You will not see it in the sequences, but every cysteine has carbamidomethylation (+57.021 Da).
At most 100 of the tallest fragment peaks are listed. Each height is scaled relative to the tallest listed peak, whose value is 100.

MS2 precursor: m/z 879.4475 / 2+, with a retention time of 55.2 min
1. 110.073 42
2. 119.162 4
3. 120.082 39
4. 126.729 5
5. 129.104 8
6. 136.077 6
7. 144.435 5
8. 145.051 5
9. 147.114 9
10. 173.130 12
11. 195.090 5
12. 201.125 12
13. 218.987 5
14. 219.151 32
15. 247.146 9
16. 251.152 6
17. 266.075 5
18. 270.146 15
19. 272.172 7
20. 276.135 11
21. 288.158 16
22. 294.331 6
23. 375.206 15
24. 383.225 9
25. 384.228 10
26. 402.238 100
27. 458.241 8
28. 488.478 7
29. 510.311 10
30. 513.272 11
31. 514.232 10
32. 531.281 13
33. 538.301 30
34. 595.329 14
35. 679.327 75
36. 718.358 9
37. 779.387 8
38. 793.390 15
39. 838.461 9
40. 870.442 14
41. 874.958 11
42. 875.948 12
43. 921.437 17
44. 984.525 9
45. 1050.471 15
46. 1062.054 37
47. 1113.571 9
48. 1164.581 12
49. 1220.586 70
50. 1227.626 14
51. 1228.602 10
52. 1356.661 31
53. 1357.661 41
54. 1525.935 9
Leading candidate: SLSIHGIEGAFDEPGTK, probability 99%
Modified residues: none
Intensity explained: 68%
Organism: Homo sapiens
Measured neutral mass: 1756.880 Da
Peak assignments:
ion	m/z
y4	402.238
y13++	679.327
y12	1220.586
imm. H	110.073
y13	1357.661
imm. F	120.082
b13	1356.661
b5	538.301
y9	921.437
b3	288.158
y10	1050.471
b3-H2O	270.146
p-H2O++	870.442
b6	595.329
y5	531.281
a2	173.130
b2	201.125
y5-H2O	513.272
int GAF	276.135
y4-H2O	384.228
b14-H2O++	718.358
y1	147.114
y1-H2O	129.104
y15++	779.387
int IH	251.152
int HG	195.090

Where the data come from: The biological material was derived from Homo sapiens. The method of fragmentation was HCD.